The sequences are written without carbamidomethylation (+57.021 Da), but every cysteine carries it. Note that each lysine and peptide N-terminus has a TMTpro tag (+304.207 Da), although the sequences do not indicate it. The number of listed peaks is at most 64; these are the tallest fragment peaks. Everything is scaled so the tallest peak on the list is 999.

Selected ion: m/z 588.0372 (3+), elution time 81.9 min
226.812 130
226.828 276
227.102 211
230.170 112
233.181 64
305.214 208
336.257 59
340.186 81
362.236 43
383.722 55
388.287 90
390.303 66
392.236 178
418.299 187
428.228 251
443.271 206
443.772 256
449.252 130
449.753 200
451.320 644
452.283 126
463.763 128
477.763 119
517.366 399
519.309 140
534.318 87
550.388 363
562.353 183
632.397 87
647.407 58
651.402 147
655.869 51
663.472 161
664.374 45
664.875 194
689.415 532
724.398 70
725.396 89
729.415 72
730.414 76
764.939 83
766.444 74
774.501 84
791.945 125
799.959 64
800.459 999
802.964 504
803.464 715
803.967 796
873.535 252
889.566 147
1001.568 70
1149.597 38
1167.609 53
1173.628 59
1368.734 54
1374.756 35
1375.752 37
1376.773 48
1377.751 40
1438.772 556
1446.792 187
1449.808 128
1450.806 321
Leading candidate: DVIGLAPEIVK
Confidence: confident
Runners-up: n/a
Formula: C69[13C]14H142N14[15N]4O22
Mass error: +0.0 ppm
Bond coverage: 7 of 10
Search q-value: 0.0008
Protein match: Amino acid ABC transporter, periplasmic amino acid-binding (Bd2089, Q6MLC3)
Location: 48-58
Order not fixed by the main ion series: D1-V2, L5-A6, P7-E8
Marked peaks:
226.812 130 ?
226.828 276 ?
227.102 211 ?
230.170 112 ?
233.181 64 ?
305.214 208 whole tag
336.257 59 ?
340.186 81 int(PEI)
362.236 43 ?
383.722 55 ?
388.287 90 ?
390.303 66 ?
392.236 178 ?
418.299 187 ?
428.228 251 ?
443.271 206 ?
443.772 256 ?
449.252 130 ?
449.753 200 ?
451.320 644 y1
452.283 126 ?
463.763 128 ?
477.763 119 ?
517.366 399 ?
519.309 140 b2
534.318 87 ?
550.388 363 y2
562.353 183 ?
632.397 87 b3
647.407 58 ?
651.402 147 ?
655.869 51 ?
663.472 161 y3
664.374 45 ?
664.875 194 ?
689.415 532 b4
724.398 70 ?
725.396 89 ?
729.415 72 ?
730.414 76 ?
764.939 83 ?
766.444 74 ?
774.501 84 y4-H2O
791.945 125 ?
799.959 64 ?
800.459 999 ?
802.964 504 ?
803.464 715 ?
803.967 796 ?
873.535 252 b6
889.566 147 y5
1001.568 70 ?
1149.597 38 ?
1167.609 53 ?
1173.628 59 ?
1368.734 54 ?
1374.756 35 ?
1375.752 37 ?
1376.773 48 ?
1377.751 40 ?
1438.772 556 ?
1446.792 187 ?
1449.808 128 ?
1450.806 321 ?

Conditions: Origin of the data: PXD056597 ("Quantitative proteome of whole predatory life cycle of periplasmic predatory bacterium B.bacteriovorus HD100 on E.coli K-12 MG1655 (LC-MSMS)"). The analysed material came from Bdellovibrio bacteriovorus HD100. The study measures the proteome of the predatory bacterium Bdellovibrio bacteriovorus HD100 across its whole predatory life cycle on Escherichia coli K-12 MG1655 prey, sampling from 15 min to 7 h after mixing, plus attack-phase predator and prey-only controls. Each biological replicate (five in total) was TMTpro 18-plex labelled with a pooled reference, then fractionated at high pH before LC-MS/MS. Conditions of this sample: strain: HD100 and K-12 MG1655; material: cell pellet; genotype: wild type; medium: Ca/HEPES buffer. The peptides result from digestion with trypsin. Data were collected on Orbitrap Fusion Lumos.